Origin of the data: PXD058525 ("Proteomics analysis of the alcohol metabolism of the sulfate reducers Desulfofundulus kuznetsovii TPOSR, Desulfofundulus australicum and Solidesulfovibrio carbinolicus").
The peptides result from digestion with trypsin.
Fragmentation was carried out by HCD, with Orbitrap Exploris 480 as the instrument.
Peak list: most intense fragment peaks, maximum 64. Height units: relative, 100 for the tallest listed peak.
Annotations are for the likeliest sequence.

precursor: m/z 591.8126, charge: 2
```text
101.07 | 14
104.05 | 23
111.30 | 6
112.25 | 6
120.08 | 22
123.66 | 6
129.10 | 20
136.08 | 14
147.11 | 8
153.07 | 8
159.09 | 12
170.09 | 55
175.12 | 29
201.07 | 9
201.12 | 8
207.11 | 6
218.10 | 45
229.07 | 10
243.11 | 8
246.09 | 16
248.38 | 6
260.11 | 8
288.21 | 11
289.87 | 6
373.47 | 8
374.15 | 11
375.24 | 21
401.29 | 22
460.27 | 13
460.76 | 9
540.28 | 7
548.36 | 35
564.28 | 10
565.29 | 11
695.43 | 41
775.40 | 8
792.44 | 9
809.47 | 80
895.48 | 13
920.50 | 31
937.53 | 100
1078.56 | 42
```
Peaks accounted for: 175.12 [y1 +R], 288.21 [y2 +L], 401.29 [y3 +L], 548.36 [y4 +F], 695.43 [y5 +F], 809.47 [y6 +N], 937.53 [y7 +Q], 246.09 [b2 +NM], 374.15 [b3 +Q], 792.44 [y6-NH3], 920.50 [y7-NH3], 460.76 [y7-NH3++], 229.07 [b2-NH3], 218.10 [a2], 243.11 [internal QN], 260.11 [internal MQ], 101.07 [Imm-Q], 104.05 [Imm-M], 120.08 [Imm-F]
Likeliest peptide: NMQNFFLLR
Match confidence: near certain, 99%
Other contenders: none
Mods: none; Elemental formula: C54H83N15O13S; Monoisotopic mass: 1181.6015 Da; Explained intensity: 64%; Order not fixed by the main ion series: N1-M2